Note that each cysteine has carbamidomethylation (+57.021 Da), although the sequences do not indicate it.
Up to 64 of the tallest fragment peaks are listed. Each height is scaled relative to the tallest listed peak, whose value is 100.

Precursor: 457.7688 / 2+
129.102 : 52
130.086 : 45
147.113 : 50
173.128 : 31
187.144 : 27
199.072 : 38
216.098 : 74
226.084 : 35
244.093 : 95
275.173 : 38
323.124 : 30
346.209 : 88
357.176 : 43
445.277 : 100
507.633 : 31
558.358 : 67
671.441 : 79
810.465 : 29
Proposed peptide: NELIVAQK, 99%
Modified residues: none
Molecular formula: C40H71N11O13
Theoretical neutral mass: 913.5233 Da
Intensity explained: 80%
Bond coverage: 6 of 7
Protein: Uncharacterized protein YgiM (ygiM, P0ADU0)
Residues: 146-153
Organism: Escherichia coli
Precursor neutral mass: 913.523 Da
Residues whose order the peaks leave open: N1-E2
Annotated peaks: 445.277 is y4; 244.093 is b2; 346.209 is y3; 671.441 is y6; 216.098 is a2; 558.358 is y5; 129.102 is y1-H2O; 147.113 is y1; 130.086 is y1-NH3; 357.176 is b3; 275.173 is y2; 226.084 is b2-H2O

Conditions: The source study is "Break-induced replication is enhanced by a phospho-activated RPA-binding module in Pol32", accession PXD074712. The study covers Escherichia coli and Saccharomyces cerevisiae. Sample conditions: material: recombinant Trx-Pol32 RBM (aa 248-264) fusion protein expressed in E. coli; treatment: in vitro kinase reaction with TAP-tagged Cdc7. Proteins were cut into peptides with trypsin. Instrument: Orbitrap Exploris 480 (fragmentation by HCD).